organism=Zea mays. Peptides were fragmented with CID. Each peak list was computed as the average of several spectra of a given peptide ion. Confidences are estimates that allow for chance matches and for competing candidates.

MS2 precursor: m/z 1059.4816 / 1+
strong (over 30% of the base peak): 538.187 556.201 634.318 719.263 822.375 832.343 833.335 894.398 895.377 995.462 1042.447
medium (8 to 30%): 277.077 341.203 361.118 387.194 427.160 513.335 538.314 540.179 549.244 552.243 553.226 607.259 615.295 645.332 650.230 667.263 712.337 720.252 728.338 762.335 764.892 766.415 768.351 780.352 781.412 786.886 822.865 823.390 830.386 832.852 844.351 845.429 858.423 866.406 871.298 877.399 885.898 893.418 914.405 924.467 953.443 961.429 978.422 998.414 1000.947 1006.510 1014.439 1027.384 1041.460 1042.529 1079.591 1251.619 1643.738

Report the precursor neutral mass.
Neutral mass: 1058.474 Da; formula: (m/z − 1.00728) × 1.

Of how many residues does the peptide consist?
The peptide has 8 residues.

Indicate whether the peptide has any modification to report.
Yes, the following: oxidation on M6.

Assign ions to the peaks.
y3 +M[Oxidation]NF	427.160
y4 +E	556.201
y5 +Y	719.263
y6 +L	832.343
b6	780.352
b7 +N	894.398
y4-18	538.187
y6-64	768.351
b6-18	762.335
b7-64	830.386
a7	866.406
parent-64	995.462
parent-18	1041.460
parent-17	1042.447
int LYEM[Oxidation]	553.226
y6 isotope	833.335

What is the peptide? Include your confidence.
VQLYEM[Oxidation]NF
Estimated probability: 0.99
Runners-up: nothing close